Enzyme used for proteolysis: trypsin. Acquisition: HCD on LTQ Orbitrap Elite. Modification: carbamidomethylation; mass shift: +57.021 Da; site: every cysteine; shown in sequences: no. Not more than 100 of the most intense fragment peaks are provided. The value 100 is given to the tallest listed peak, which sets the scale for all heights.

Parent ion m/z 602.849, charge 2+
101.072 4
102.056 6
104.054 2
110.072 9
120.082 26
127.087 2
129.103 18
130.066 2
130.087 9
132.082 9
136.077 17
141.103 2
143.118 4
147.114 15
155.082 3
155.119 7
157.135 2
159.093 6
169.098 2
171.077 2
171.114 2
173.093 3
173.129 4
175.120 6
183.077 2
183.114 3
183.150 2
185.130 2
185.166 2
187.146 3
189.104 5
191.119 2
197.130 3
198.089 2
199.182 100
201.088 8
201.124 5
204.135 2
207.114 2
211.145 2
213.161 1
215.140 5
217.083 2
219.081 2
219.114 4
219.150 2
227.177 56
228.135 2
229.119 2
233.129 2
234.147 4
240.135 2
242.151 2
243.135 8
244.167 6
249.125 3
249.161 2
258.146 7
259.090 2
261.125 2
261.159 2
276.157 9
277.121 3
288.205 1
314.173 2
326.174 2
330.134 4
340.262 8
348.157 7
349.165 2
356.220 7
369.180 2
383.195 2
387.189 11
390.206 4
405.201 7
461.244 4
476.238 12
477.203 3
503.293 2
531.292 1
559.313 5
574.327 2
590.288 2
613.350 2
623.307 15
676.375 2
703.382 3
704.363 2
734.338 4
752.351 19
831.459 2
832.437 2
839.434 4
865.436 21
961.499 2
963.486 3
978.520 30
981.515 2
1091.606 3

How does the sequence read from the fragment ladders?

The precursor ion (m/z 602.849, charge 2+) has a neutral mass of 1203.683 Da.

We read the y series from the C-terminus, starting from water plus a proton (19.018):
y1 147.114: +128.096 = K
y2 276.157: +129.043 = E
y3 405.201: +129.044 = E
y4 476.238: +71.037 = A
y5 623.307: +147.069 = F
y6 752.351: +129.044 = E
y7 865.436: +113.085 = L/I
y8 978.520: +113.084 = L/I
y9 1091.606: +113.086 = L/I
Gap from the last y ion to MH+: 113.08 = L/I

b ions: N-terminus first, starting mass one proton (1.007):
b2 227.177: +226.170 = a mass that would fit L/I + L/I
b3 340.262: +113.085 = L/I

For the matched peptide, LILLEFAEEK, the calculated mass is 1203.675 Da. Note that the steps do not separate L from I.

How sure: confident, 99%
Ions assigned: 199.182 = a2, 227.177 = b2, 978.520 = y8, 120.082 = imm(F), 865.436 = y7, 752.351 = y6, 129.103 = y1-H2O, 623.307 = y5, 147.114 = y1, 476.238 = y4, 387.189 = y3-H2O, 276.157 = y2, 130.087 = y1-NH3, 243.135 = int. LE, 340.262 = b3, 201.088 = int. AE, 258.146 = y2-H2O, 348.157 = int. EFA, 356.220 = int. LLE, 405.201 = y3, 102.056 = imm(E), 215.140 = int. LE-CO, 390.206 = int. LEF, 461.244 = int. LEFA, 219.114 = int. FA, 734.338 = y6-H2O, 330.134 = int. AEE, 477.203 = int. EFAE, 277.121 = int. EF, 173.093 = int. AE-CO, 249.125 = int. EF-CO, 1091.606 = y9, 961.499 = y8-NH3, 503.293 = int. LLEF, 191.119 = int. FA-CO, 183.077 = int. AE-H2O